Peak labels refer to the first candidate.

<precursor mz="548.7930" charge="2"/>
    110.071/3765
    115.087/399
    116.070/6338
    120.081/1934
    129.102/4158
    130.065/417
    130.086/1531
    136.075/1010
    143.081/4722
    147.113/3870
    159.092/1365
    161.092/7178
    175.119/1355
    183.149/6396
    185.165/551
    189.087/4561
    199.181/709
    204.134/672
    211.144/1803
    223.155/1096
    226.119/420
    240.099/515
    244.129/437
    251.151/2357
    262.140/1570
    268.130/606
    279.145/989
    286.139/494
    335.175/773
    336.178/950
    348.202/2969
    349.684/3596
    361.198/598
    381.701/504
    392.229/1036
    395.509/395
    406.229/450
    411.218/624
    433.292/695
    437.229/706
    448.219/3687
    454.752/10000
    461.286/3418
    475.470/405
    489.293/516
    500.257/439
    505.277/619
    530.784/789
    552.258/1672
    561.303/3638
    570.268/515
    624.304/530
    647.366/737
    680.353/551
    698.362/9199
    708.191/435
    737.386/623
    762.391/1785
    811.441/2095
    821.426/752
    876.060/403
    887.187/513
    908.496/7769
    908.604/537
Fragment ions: y1 +K at 147.113, y2 +D at 262.140, y3 +W at 448.219, y4 +I at 561.303, y5 +H at 698.362, y5++ at 349.684, y6 +I at 811.441, y6++ at 406.229, y7 +P at 908.496, y7++ at 454.752, y8++ +T at 505.277, b2 +ST at 189.087, b3 +P at 286.139, y1-H2O at 129.102, y1-NH3 at 130.086, y2-H2O at 244.129, y5-H2O at 680.353, b3-H2O at 268.130, a2 at 161.092, int(PI-CO) at 183.149, int(PI) at 211.144, int(IH-CO) at 223.155, int(IH) at 251.151, int(PIH) at 348.202, int(HIW) at 437.229, int(PIHI) at 461.286, int(HIWD) at 552.258, int(PIHIW) at 647.366, int(PIHIWD) at 762.391, imm H at 110.071, imm W at 159.092
Rank 1: STPIHIWDK
ID confidence: almost certain, 99%
Also possible: -
Calculated mass: 1095.5713 Da; Mass error: +0.1 ppm; Specificity: one end was not made by the enzyme

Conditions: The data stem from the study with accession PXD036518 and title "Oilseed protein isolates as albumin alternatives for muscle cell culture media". The study tests bulk oilseed protein isolates from rapeseed, cottonseed and soybean as cheap replacements for recombinant albumin in serum-free media for bovine muscle stem cells. The isolates were characterized by shotgun proteomics to relate their protein composition to their function in culture. The sample: organism: Glycine max; material: soybean protein isolate; extract: alkaline extraction, acid precipitation, soluble at pH 7.2, ultrafiltration 3 kDa. Proteins were subjected to digestion with trypsin. The spectra come from Orbitrap Exploris 480, and fragmentation was by HCD.